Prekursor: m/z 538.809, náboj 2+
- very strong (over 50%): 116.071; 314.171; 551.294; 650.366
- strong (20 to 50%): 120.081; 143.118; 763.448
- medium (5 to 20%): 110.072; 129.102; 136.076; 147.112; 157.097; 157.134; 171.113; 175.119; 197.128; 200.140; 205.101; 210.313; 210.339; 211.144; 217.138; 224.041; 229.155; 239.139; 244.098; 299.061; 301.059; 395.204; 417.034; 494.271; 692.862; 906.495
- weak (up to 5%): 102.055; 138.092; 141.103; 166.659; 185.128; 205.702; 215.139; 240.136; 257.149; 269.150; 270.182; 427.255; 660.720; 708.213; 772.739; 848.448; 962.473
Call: GLE[Methyl]LVGVGYR [0.90]
Molecular formula: C49H81N13O14
Bonds covered: 7 of 9
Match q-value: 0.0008
Order not shown by the fragments: G1-L2, G8-Y9
Labelled peaks: [(551.294, "y5+"), (650.366, "y6+"), (314.171, "b3+"), (143.118, "a2+"), (763.448, "y7+"), (175.119, "y1+"), (157.097, "int VG"), (129.102, "int VG-CO"), (171.113, "b2+"), (395.204, "y3+"), (229.155, "int LE[Methyl]-CO"), (494.271, "y4+"), (136.076, "Y immonium"), (239.139, "int LE[Methyl]-H2O"), (257.149, "int LE[Methyl]"), (427.255, "b4+"), (270.182, "int LVG")]

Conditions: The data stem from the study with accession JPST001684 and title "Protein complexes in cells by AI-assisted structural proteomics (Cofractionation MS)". Sample organism: Bacillus subtilis subsp. subtilis str. 168. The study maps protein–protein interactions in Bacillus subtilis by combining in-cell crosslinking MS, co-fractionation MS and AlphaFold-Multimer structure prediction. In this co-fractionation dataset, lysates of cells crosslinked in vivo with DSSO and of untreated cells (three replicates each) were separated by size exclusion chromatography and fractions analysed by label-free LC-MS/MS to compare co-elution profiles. Sample conditions: strain: 168. Digestion enzyme: trypsin. The instrument was Q Exactive.